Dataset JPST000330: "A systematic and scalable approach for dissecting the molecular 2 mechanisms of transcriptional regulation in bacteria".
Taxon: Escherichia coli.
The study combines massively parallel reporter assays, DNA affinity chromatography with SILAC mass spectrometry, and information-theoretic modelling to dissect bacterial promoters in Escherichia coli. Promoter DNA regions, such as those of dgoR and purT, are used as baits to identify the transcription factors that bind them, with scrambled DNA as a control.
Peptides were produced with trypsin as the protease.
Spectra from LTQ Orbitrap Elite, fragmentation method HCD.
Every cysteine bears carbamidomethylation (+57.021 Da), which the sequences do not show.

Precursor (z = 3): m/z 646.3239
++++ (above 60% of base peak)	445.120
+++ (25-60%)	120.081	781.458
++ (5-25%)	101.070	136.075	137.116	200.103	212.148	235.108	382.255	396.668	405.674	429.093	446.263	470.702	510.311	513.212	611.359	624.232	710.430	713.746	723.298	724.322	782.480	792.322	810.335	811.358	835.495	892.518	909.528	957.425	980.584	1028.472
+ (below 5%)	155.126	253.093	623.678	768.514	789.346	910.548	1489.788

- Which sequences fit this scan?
  DHNEQVSFAQAVTQGLGK(+8)
Confidence in the match: 99%
Runners-up: n/a

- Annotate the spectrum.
  101.07: imm. Q | 120.08: imm. F | 137.12: y_1-H2O | 155.13: y_1 | 200.10: int AQ | 212.15: y_2 | 235.11: int SF | 253.09: b_2 | 382.26: y_4 | 396.67: b_7-H2O^2+ | 405.67: b_7^2+ | 446.26: y_9-H2O^2+ | 470.70: b_8-NH3^2+ | 510.31: y_5 | 611.36: y_6 | 624.23: b_5 | 710.43: y_7 | 723.30: b_6 | 781.46: y_8 | 792.32: b_7-H2O | 810.34: b_7 | 909.53: y_9 | 957.43: b_8

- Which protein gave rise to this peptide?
  Threonine synthase (thrC, P00934), residues 8 to 25.